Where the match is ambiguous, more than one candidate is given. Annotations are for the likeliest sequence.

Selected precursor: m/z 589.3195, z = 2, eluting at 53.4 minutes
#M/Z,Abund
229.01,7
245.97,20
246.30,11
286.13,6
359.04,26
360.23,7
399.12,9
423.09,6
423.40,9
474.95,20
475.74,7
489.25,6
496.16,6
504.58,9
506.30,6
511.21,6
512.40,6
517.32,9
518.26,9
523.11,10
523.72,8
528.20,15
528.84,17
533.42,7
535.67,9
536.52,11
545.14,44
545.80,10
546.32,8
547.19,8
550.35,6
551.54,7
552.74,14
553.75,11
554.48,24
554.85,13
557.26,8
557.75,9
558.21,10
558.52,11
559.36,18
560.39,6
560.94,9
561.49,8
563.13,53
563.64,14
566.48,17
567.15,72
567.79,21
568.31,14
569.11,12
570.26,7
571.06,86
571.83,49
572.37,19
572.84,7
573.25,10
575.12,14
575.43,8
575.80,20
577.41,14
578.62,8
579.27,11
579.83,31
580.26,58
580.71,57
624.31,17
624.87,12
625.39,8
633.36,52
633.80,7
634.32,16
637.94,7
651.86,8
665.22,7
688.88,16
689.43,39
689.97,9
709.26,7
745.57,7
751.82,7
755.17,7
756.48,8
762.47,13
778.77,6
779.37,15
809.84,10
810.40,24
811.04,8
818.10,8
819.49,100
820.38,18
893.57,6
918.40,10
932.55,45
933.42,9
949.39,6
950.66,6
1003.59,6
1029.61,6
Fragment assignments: 819.49 = y7; 580.26 = parent-H2O++; 633.36 = y5; 932.55 = y8; 545.14 = b5; 359.04 = b3; 245.97 = b2; 820.38 = y7 iso1; 624.31 = b6-H2O; 528.20 = b5-NH3; 762.47 = y6; 918.40 = b8; 518.26 = y4-H2O; 933.42 = y8 iso1; 399.12 = b4-NH3; 423.40 = y3; 755.17 = b7; 229.01 = b2-NH3; 360.23 = b3 iso1; 1029.61 = y9-NH3
Peptide matches:
  MNLGEPIYLK 99%
Calculated mass: 1176.6213 Da
Share of listed intensity explained: 30%
Bonds covered: 6 of 9
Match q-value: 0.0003

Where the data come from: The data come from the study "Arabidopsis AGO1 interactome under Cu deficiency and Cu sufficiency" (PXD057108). Sample: Arabidopsis thaliana. The sample: strain: Col-0; material: seedlings; time: 12 days growth; extract: Strep-Tactin affinity purification of TST-AGO1 complexes. Proteolysis: trypsin. MS/MS on Orbitrap Fusion, fragmentation by CID. Expect fragment mass errors of up to 0.5 m/z.